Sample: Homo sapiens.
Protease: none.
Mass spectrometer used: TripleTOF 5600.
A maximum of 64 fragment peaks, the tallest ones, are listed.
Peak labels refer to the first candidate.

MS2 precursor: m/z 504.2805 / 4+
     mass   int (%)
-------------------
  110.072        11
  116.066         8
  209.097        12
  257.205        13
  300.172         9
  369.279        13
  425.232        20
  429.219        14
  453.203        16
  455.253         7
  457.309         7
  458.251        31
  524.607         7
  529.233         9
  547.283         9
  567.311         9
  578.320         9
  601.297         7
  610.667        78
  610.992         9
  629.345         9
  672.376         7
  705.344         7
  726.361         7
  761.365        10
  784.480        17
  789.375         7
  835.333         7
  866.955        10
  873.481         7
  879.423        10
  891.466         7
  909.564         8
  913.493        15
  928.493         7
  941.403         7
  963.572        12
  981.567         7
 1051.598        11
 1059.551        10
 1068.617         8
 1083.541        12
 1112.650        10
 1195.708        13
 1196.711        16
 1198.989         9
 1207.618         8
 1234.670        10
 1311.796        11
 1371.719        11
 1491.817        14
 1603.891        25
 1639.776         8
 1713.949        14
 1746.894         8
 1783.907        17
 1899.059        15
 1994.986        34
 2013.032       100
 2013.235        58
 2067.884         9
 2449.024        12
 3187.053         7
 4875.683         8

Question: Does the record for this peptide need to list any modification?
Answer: No reportable modification.

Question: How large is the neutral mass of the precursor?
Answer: The m/z less the proton mass (1.00728), all multiplied by 4, is 2013.093 Da.

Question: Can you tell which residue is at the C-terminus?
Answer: Residue: proline (P).

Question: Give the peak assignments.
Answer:
784.480 y7
913.493 y8
1112.650 y10
1311.796 y12
1603.891 y14
866.955 y15^2
578.320 y15^3
610.667 y16^3
458.251 y16^4
672.376 b12^2
1899.059 b17

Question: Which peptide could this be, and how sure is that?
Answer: LAPEYEKAAKELSKRSPP
Conf.: secure, 99%
Not ruled out: n/a